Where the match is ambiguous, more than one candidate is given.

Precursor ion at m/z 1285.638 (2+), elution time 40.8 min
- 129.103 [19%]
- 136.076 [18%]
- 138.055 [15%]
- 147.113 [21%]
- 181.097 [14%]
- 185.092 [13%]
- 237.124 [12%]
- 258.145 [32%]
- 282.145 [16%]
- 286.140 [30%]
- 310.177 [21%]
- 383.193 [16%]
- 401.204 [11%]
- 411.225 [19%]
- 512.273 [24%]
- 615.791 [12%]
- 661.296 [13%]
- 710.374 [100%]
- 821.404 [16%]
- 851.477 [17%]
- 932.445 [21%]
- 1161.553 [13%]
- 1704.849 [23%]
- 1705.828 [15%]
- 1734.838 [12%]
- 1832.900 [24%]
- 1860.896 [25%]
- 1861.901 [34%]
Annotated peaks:
147.11 y1+
310.18 y2+
411.23 y3+
512.27 y4+
710.37 y6+
286.14 b2+
932.45 b7+
1161.55 b9+
661.30 b10++
1860.90 b15+
129.10 y1-H2O+
821.40 y7-NH3+
258.15 a2+
1832.90 a15+
401.20 internal PTTT
136.08 imm Y
1861.90 b15+ isotope
Candidates, best first:
#1 [+57.0215]-DLLFRDDTQC[+57.0215]LANLQPTTTYK: 35%
Neutral mass: 2569.261 Da

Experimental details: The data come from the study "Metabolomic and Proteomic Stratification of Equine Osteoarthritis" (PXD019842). Species sampled: Equus caballus. The digesting enzyme was trypsin. Instrument = Q Exactive.